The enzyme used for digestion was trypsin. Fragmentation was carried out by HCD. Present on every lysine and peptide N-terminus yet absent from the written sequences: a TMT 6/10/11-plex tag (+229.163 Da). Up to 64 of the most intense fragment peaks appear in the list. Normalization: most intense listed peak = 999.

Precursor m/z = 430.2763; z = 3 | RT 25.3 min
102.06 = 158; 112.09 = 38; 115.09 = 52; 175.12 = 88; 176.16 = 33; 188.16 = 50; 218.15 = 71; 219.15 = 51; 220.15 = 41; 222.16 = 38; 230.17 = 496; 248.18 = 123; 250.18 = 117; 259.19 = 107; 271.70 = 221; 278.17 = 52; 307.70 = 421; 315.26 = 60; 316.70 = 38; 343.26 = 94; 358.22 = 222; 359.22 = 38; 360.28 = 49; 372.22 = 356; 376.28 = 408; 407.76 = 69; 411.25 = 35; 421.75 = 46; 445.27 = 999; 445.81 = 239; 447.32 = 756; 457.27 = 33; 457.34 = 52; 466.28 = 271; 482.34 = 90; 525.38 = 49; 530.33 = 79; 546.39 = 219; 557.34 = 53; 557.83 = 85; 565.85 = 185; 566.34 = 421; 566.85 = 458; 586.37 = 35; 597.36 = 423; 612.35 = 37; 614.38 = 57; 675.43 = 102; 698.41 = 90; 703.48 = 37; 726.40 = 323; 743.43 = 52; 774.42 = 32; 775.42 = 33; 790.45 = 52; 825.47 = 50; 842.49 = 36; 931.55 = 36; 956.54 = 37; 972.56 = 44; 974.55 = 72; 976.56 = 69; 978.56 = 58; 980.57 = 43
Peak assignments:
- 376.28: y(1) +K
- 447.32: y(2) +A
- 546.39: y(3) +V
- 675.43: y(4) +E
- 790.45: y(5) +D
- 343.26: b(1) +L
- 250.18: b(2)^2 +R
- 614.38: b(3) +D
- 307.70: b(3)^2
- 743.43: b(4) +E
- 372.22: b(4)^2
- 842.49: b(5) +V
- 421.75: b(5)^2
- 457.27: b(6)^2 +A
- 482.34: b(2)-17
- 597.36: b(3)-17
- 726.40: b(4)-17
- 825.47: b(5)-17
- 315.26: a(1)
- 102.06: Imm-E
- 112.09: Imm-R-17
- 230.17: intact tag
Proposed sequence: LRDEVAK
Conf.: 0.99
Modifications: only the fixed ones | Formula: C51[13C]8H103N13[15N]2O16 | Calculated mass: 1287.7916 Da | Error: +12.0 ppm | Bonds covered: 6 of 6 | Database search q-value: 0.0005 | Observed mass: 1287.807 Da | Order taken from the database: none